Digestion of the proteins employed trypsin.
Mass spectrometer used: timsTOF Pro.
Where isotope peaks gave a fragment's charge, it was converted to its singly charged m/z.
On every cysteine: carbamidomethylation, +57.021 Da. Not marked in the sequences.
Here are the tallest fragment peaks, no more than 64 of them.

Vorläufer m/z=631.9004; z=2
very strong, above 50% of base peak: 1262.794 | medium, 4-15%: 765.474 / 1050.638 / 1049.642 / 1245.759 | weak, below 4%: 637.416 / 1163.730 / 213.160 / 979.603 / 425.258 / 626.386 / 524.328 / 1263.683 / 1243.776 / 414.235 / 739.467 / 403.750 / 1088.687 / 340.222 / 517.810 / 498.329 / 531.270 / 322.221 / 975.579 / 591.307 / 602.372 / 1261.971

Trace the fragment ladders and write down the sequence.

A precursor at m/z 631.9004 with charge 2+ means a neutral mass of 1261.786 Da.

y ions, from the C-terminus, starting at water plus a proton (19.018):
y? 425.258: +406.240 = an unresolved gap
y? 524.328: +99.070 = V
y? 637.416: +113.088 = L/I
y? 765.474: +128.058 = Q
y? 979.603: +214.129 = a gap that fits L/I + T (order open)
y? 1050.638: +71.035 = A
y? 1163.730: +113.092 = L/I
MH+ minus the last y ion: 99.06 = V

b ladder (N-terminus first), start = proton (1.007):
b2 213.160: +212.153 = a gap that fits L/I + V (order open)
b? 498.329: +285.169 = an unresolved gap
b? 626.386: +128.057 = Q
b? 739.467: +113.081 = L/I
b? 975.579: +236.112 = a gap that fits H + V (order open)
Remaining mass between the last b ion and MH+ - H2O: 269.20 = a gap that fits L/I + R (order open)

Between the cleavages of b 975.579 and y 425.258, by the precursor mass: 137.04 = H

So far the sequence reads VLA<214.129>QLVH<269.20>, with masses in place of the unread parts. L stands for leucine or isoleucine, which have the same mass.

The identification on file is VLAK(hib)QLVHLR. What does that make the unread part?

214.129 = K(hib) (calculated 214.132)
269.20 = LR (calculated 269.185)
The whole peptide comes to 1261.787 Da, against 1261.786 measured.

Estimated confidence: good, 90%
Peak labels: 213.160 is b2; 414.235 is internal-AK(hib)Q; 425.258 is y3; 498.329 is b4; 524.328 is y4; 626.386 is b5; 637.416 is y5; 739.467 is b6; 765.474 is y6; 975.579 is b8; 979.603 is y7; 1050.638 is y8; 1088.687 is b9; 1163.730 is y9; 1262.794 is p